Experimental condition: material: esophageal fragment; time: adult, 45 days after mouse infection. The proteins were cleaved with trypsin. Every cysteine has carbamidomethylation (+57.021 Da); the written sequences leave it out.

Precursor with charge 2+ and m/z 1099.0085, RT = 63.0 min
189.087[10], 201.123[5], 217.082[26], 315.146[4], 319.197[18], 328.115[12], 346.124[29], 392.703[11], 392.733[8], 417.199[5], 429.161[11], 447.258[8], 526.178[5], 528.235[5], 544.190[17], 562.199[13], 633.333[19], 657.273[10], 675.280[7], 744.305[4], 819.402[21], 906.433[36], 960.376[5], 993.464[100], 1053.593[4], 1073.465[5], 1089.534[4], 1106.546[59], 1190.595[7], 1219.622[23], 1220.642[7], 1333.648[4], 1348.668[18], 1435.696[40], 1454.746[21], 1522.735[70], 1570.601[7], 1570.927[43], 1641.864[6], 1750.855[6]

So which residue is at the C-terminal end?
K, that is, lysine.

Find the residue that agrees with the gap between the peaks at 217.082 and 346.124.
Peak-to-peak difference 129.042; matches glutamate (E), residue mass 129.043.

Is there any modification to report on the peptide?
No modification to report.

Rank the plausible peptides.
SEETDLSSELLSSGEWQTAK [99%]

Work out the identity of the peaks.
- y_3, 319.197
- y_4, 447.258
- y_5, 633.333
- y_7, 819.402
- y_8, 906.433
- y_9, 993.464
- y_10, 1106.546
- y_11, 1219.622
- y_12, 1348.668
- y_13, 1435.696
- y_14, 1522.735
- y_16, 1750.855
- b_2, 217.082
- b_3, 346.124
- b_5, 562.199
- b_6, 675.280
- y_2-NH3, 201.123
- y_10-NH3, 1089.534
- b_3-H2O, 328.115
- b_4-H2O, 429.161
- b_5-H2O, 544.190
- b_6-H2O, 657.273
- b_7-H2O, 744.305
- b_9-H2O, 960.376
- b_10-H2O, 1073.465
- a_2, 189.087
- int(WQ), 315.146
- int(TDLS), 417.199